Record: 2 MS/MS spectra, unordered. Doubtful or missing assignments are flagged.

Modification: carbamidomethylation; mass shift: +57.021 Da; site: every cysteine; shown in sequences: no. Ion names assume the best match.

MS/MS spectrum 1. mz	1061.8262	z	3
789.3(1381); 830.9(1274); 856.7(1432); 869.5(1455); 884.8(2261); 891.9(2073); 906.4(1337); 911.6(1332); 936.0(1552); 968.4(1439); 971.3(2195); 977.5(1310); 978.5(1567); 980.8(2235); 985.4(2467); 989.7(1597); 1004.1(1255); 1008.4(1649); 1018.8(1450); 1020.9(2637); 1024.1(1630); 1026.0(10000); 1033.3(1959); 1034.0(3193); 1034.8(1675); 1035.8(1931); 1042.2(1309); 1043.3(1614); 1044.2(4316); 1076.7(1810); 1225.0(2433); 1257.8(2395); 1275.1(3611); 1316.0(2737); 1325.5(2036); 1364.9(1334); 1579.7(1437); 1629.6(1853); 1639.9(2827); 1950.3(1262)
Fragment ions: 978.5 -> y9; 856.7 -> y16++; 891.9 -> y17++ +A; 985.4 -> y19++ +VS; 1020.9 -> y20++ +A; 1225.0 -> b24-H2O++
Rank 1: DVEDSELADVAAVSAGNNYEVGNM[Oxidation]VAEALSK (confidence 60%)
Measured neutral mass: 3182.457 Da

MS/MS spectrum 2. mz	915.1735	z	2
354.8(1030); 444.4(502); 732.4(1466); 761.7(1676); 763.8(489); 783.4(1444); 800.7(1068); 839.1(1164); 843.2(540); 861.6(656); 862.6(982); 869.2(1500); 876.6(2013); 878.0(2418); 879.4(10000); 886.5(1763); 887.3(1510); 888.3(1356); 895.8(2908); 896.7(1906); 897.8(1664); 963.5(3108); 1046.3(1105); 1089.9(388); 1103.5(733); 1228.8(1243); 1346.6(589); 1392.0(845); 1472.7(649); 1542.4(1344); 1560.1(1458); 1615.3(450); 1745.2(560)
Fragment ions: no ion series assigned
Rank 1: none found
Measured neutral mass: 1828.332 Da

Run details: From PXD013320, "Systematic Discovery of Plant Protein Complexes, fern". Sample from Ceratopteris richardii. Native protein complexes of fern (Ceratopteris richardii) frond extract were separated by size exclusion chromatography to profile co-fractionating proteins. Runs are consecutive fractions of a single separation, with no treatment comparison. Conditions of this sample: run type: fraction series; material: frond extract; extract: native extract, size exclusion chromatography. The peptides result from digestion with trypsin. The measurements were made on Orbitrap Fusion. Fragments were measured at unit resolution, so match them within 0.5 m/z.